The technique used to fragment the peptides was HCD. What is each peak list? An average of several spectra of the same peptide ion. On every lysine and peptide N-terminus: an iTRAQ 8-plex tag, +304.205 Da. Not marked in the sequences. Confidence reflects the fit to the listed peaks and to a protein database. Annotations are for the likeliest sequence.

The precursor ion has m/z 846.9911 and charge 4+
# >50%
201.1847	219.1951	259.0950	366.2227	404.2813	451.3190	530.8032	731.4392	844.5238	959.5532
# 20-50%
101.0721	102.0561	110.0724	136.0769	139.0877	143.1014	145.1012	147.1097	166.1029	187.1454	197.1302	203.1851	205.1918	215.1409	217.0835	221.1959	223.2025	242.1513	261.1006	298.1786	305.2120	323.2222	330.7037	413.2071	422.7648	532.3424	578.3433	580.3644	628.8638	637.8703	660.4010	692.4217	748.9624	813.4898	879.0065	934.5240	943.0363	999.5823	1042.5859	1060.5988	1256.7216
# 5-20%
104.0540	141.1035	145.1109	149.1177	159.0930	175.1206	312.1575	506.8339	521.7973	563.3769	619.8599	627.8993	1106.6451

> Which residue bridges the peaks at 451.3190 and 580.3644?
The spacing comes out at 129.0454. That corresponds to glutamate (E), residue mass 129.0426.

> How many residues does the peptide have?
The peptide has 21 residues.

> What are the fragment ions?
101.0721 → Imm-Q
102.0561 → Imm-E
104.0540 → Imm-M
305.2120 → whole tag
404.2813 → b1
451.3190 → y1
506.8339 → y3++
532.3424 → b2
563.3769 → y4++
580.3644 → y2
627.8993 → y5++
660.4010 → b3
692.4217 → y6++
731.4392 → b4
748.9624 → y7++
813.4898 → y8++
844.5238 → b5
879.0065 → y9++
934.5240 → y10-NH3++
943.0363 → y10++
959.5532 → b6
999.5823 → y11++
1042.5859 → b7-H2O
1060.5988 → b7
1106.6451 → y13++
1256.7216 → b9-H2O

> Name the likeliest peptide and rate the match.
VQQAIDTITLLQMEIEELKEK
Estimated confidence: 99%
Other possibilities: nothing close

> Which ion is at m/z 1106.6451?
The ion observed at m/z 1106.6451 is y13++. It represents the last 13 residues (TLLQMEIEELKEK), charge 2+.

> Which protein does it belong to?
Cell division protein ZapB (zapB, P0AF36), residues 15 to 35.